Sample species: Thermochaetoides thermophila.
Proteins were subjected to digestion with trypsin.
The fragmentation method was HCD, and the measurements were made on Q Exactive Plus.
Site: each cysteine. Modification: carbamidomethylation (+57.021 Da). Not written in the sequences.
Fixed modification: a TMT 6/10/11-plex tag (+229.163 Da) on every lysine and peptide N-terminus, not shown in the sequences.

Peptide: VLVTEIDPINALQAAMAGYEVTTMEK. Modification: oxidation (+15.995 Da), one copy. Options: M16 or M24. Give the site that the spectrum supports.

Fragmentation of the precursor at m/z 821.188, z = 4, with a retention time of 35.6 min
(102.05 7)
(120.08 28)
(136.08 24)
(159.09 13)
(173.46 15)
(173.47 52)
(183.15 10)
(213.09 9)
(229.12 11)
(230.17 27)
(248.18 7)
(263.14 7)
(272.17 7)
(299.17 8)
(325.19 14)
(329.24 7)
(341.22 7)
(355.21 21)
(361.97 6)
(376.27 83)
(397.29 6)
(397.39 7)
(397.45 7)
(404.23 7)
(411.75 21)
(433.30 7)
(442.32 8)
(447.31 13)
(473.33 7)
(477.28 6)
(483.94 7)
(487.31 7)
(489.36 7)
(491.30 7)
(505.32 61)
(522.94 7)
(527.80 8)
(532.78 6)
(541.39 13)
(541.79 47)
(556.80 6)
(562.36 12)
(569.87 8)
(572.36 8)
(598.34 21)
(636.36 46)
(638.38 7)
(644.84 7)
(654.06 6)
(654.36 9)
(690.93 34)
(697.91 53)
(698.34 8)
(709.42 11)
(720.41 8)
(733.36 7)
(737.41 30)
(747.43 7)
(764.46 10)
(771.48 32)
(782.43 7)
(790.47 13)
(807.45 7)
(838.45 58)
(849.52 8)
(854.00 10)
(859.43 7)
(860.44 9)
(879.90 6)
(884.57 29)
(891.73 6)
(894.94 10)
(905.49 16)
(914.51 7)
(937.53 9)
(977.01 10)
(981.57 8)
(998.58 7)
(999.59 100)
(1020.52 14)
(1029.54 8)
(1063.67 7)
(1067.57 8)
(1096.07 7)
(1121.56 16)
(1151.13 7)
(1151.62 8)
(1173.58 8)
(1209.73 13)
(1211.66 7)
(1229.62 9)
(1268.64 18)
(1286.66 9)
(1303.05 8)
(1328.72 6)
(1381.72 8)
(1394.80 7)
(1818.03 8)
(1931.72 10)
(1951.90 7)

For y3 at 636.36, y4 at 737.41 and y5 at 838.45, M16 gives a match and placement on M24 gives none. The modified site is M16, giving VLVTEIDPINALQAAM(+15.99)AGYEVTTMEK.

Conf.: 99%
Peak labels: 999.59 is b7 | 376.27 is y1 | 505.32 is y2 | 838.45 is y5 | 636.36 is y3 | 771.48 is b5 | 737.41 is y4 | 884.57 is b6 | 230.17 is intact tag | 136.08 is imm. Y | 1268.64 is y9-18 | 325.19 is int PIN | 1209.73 is b9 | 541.39 is b3 | 1286.66 is y9 | 937.53 is y6 | 1229.62 is y8 | 299.17 is int INA | 981.57 is b7-18 | 442.32 is b2 | 102.05 is imm. E | 1394.80 is b11 | 329.24 is b1 | 487.31 is y2-18
Likely also present: AVATHLMELFTDDDLWK, charge 3, m/z 821.77; its peaks: 562.36 is y2 | 572.36 is b4 | 709.42 is b5 | 790.47 is y4 | 905.49 is y5 | 1020.52 is y6 | 1121.56 is y7 | 1381.72 is y9